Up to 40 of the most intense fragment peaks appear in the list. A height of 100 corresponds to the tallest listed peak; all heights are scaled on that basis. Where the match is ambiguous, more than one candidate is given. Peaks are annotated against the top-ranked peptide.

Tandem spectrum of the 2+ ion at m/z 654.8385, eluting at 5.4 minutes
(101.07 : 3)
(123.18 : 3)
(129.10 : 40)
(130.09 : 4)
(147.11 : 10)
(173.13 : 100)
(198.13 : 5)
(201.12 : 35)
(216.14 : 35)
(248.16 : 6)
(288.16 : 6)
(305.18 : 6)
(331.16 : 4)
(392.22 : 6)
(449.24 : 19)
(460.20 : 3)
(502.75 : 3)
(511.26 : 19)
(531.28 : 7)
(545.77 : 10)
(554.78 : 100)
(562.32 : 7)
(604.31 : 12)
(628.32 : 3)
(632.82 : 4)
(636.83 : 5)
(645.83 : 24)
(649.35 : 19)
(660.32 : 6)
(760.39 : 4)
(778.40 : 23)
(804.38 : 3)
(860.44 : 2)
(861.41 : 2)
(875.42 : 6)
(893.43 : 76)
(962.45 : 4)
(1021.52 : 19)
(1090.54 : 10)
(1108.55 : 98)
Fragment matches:
147.11,y1 +K
248.16,y2 +T
305.18,y3 +G
392.22,y4 +S
449.24,y5 +G
562.32,y6 +L
649.35,y7 +S
778.40,y8 +E
893.43,y9 +D
1021.52,y10 +K
511.26,y10 2+
1108.55,y11 +S
554.78,y11 2+
604.31,y12 2+ +V
201.12,b2 +TV
288.16,b3 +S
531.28,b5 +KD
660.32,b6 +E
860.44,b8 +SL
502.75,b10 2+ +GS
129.10,y1-H2O
130.09,y1-NH3
760.39,y8-H2O
875.42,y9-H2O
1090.54,y11-H2O
545.77,y11-H2O 2+
173.13,a2
645.83,precursor-H2O 2+
198.13,internal-SK-H2O
216.14,internal-SK
331.16,internal-SKD
460.20,internal-SKDE
Suggested sequence: TVSKDESLGSGTK - 99%
Monoisotopic mass: 1307.6569 Da | Mass error: +4.3 ppm | Explained intensity: 97% | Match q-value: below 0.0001 | Protein's organism: Acididesulfobacillus acetoxydans | Precursor neutral mass: 1307.662 Da

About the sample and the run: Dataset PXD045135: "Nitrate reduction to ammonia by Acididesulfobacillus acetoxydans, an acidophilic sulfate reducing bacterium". Sample from Acididesulfobacillus acetoxydans. The digest was prepared with trypsin. Instrument = Orbitrap Exploris 480; fragmentation = HCD.